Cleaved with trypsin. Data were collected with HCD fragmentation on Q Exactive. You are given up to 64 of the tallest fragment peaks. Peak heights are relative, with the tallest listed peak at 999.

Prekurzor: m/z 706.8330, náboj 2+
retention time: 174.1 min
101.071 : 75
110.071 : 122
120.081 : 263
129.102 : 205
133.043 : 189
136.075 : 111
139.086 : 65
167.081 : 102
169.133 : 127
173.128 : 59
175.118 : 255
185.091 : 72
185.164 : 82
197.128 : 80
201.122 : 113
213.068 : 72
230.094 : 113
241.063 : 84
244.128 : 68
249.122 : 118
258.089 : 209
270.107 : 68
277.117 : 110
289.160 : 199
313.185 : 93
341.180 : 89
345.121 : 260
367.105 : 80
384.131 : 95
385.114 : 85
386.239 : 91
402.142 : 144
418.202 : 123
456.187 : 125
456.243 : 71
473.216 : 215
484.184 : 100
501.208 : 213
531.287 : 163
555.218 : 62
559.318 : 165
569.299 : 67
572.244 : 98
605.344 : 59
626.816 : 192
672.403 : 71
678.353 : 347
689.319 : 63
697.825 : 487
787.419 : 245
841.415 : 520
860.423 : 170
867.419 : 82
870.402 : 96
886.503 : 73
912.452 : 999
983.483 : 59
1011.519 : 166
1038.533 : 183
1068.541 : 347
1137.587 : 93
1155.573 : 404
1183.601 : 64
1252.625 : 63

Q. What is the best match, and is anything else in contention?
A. C[+57.0215]PSGVAYFLENR
Match confidence: 99%
Not ruled out: -

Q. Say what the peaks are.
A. {"912.452": "y_7", "841.415": "y_6", "697.825": "precursor-H2O(2+)", "1155.573": "y_10", "1068.541": "y_9", "678.353": "y_5", "120.081": "F immonium", "345.121": "b_3", "175.118": "y_1", "473.216": "a_5", "501.208": "b_5", "258.089": "b_2", "289.160": "y_2", "626.816": "y_11(2+)", "133.043": "a_1", "1011.519": "y_8", "531.287": "y_4", "402.142": "b_4", "418.202": "y_3", "230.094": "a_2", "136.075": "Y immonium", "167.081": "internal-PS-H2O", "572.244": "b_6", "384.131": "b_4-H2O", "341.180": "internal-PSGV", "185.091": "internal-PS", "244.128": "internal-SGV", "1252.625": "y_11"}

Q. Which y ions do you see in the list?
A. y1, y2, y3, y4, y5, y6, y7, y8, y9, y10 and y11.

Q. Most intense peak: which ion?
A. m/z 912.452 is identified as y_7, representing the last 7 residues (AYFLENR), charge 1+.

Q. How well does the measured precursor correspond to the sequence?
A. Using the theoretical m/z of 706.8350, one obtains an error of -2.8 ppm.

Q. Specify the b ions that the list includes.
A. b2, b3, b4, b5 and b6.